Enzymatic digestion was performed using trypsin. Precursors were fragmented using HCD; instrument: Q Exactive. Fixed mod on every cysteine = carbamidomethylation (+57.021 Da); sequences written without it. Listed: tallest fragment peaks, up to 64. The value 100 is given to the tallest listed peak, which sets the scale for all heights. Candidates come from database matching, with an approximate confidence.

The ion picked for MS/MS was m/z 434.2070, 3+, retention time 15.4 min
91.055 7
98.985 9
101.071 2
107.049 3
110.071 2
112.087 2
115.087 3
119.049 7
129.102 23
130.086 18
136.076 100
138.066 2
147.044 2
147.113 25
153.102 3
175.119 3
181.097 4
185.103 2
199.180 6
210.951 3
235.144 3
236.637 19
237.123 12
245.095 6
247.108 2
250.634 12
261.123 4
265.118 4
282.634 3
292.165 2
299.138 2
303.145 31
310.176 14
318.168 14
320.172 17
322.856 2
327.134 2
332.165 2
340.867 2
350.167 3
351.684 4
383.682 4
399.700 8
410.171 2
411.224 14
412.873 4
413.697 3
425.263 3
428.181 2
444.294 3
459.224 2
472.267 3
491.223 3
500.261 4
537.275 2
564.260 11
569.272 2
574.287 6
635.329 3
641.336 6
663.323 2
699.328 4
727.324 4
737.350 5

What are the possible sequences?
#1 YRPM(ox)YYTYK (0.99)

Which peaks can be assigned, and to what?
136.076 immonium Y, 303.145 b(2)-NH3, 147.113 y(1), 129.102 y(1)-H2O, 130.086 y(1)-NH3, 320.172 b(2), 310.176 y(2), 411.224 y(3), 237.123 int(YT-CO), 564.260 b(4), 245.095 int(PM(ox)), 574.287 y(4), 737.350 y(5), 699.328 a(5), 500.261 b(4)-CH4SO, 412.873 parent-CH4SO^3+, 727.324 b(5), 265.118 int(YT), 282.634 b(4)^2+, 491.223 y(7)^2+, 299.138 int(YY-CO), 569.272 y(8)^2+, 537.275 y(8)-CH4SO^2+, 247.108 int(YT-H2O), 410.171 int(YYT-H2O), 663.323 b(5)-CH4SO, 327.134 int(YY), 292.165 y(2)-H2O, 459.224 y(7)-CH4SO^2+, 112.087 immonium R-NH3, 428.181 int(YYT)

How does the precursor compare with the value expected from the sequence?
Calculation gives m/z 434.2059, hence an error of +2.6 ppm.

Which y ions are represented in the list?
y1, y2, y3, y4, y5, y7 and y8.

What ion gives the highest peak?
m/z 136.076 is identified as immonium Y, representing the immonium ion of tyrosine.